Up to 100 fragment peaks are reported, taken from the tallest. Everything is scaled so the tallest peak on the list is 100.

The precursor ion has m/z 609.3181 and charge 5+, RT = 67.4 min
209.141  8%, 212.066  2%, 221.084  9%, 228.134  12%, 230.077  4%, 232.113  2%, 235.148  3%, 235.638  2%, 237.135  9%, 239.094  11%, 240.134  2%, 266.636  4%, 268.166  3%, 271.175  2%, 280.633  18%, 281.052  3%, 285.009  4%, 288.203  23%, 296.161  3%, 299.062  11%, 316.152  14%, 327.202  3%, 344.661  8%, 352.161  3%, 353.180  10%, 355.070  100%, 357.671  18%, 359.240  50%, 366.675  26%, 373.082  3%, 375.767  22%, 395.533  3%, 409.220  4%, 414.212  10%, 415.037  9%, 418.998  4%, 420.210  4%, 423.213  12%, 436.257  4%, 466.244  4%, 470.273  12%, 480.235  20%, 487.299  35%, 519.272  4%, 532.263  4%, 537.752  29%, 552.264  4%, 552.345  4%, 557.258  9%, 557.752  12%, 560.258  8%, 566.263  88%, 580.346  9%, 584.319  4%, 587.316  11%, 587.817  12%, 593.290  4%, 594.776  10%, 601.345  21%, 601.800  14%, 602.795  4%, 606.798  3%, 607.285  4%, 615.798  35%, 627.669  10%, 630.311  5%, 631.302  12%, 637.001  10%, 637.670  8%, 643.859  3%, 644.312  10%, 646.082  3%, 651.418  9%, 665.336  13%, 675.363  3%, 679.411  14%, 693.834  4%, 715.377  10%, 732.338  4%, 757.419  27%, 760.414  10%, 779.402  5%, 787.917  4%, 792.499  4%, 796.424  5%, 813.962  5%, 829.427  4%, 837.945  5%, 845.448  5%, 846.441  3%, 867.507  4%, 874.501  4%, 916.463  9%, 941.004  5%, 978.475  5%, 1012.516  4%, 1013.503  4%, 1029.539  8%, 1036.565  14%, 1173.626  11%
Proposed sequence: HVDAHATLNDGVVVQVM[Carbamidomethyl]GLLSNNNQALR 70%
Explained peaks:
y2 +LR	288.203
y3 +A	359.240
y4 +Q	487.299
y5 +N	601.345
y6 +N	715.377
y7 +N	829.427
y8 +S	916.463
y9 +L	1029.539
b2 +HV	237.135
b3 +D	352.161
b5 +AH	560.258
b5 2+	280.633
b6 +A	631.302
b6 2+	316.152
b7 +T	732.338
b7 2+	366.675
b8 2+ +L	423.213
b9 2+ +N	480.235
b10 2+ +D	537.752
b11 2+ +G	566.263
b12 2+ +V	615.798
b13 2+ +V	665.336
y2-NH3	271.175
y4-NH3	470.273
y4-NH3 2+	235.638
y5-NH3	584.319
y9-NH3	1012.516
b7-H2O 2+	357.671
b8-H2O 2+	414.212
b11-H2O 2+	557.258
b11-NH3 2+	557.752
b12-H2O 2+	606.798
b12-NH3 2+	607.285
a2	209.141
a5	532.263
internal LN	228.134
internal ND	230.077
internal VVQ	327.202

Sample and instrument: The biological source of the sample is Homo sapiens. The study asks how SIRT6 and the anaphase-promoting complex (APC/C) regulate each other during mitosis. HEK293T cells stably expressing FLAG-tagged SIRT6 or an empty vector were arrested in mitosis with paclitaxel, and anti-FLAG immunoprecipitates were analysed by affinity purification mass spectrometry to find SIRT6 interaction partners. Conditions of this sample: strain: HEK293T; material: cells; treatment: paclitaxel (mitotic arrest); time: mitosis; medium: DMEM with 10% fetal bovine serum; extract: anti-FLAG immunoprecipitation, in-gel digest. Proteins were digested with trypsin. Data were collected with HCD fragmentation on Q Exactive HF.